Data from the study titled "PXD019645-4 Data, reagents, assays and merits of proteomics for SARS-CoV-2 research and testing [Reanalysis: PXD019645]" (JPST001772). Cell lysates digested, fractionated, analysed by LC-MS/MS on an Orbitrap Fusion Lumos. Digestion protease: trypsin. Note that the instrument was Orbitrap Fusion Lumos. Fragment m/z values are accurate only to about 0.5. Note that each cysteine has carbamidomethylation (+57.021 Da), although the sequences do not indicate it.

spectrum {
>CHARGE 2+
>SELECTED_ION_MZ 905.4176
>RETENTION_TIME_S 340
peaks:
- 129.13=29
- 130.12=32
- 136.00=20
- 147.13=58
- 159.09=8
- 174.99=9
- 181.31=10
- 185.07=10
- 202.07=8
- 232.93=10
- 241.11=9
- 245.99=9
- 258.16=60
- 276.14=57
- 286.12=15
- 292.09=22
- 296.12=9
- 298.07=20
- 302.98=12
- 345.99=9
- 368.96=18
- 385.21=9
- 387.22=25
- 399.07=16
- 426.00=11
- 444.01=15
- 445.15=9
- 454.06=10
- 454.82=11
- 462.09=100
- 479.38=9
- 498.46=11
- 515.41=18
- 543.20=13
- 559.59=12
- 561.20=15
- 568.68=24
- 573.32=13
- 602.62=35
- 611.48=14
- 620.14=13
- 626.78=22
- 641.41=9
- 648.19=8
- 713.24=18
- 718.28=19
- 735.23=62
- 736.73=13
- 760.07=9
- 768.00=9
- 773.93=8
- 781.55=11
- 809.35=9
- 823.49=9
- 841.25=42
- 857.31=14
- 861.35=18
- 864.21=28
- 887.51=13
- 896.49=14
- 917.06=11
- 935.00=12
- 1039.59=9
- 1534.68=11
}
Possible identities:
1. YQGRDDEASNLVGEEK, probability 0.99
Modified residues: none | Monoisotopic mass: 1808.8177 Da | Error: +1.6 ppm | Share of listed intensity explained: 48% | Backbone bonds with an ion: 9 of 15 | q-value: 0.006 | Stretches of unproven order: Y1-Q2, G3-D5, A8-N10, G13-E14
Assigned peaks: 129.13 -> y1-H2O+; 147.13 -> y1+; 258.16 -> y2-H2O+; 276.14 -> y2+; 292.09 -> b2+; 387.22 -> y3-H2O+; 462.09 -> y4+; 543.20 -> y5-H2O+; 561.20 -> y5+; 568.68 -> b10++; 620.14 -> b5+; 718.28 -> b6-NH3+; 735.23 -> b6+; 760.07 -> y14++; 768.00 -> b14++; 864.21 -> b7+; 896.49 -> p-H2O++; 1534.68 -> b14+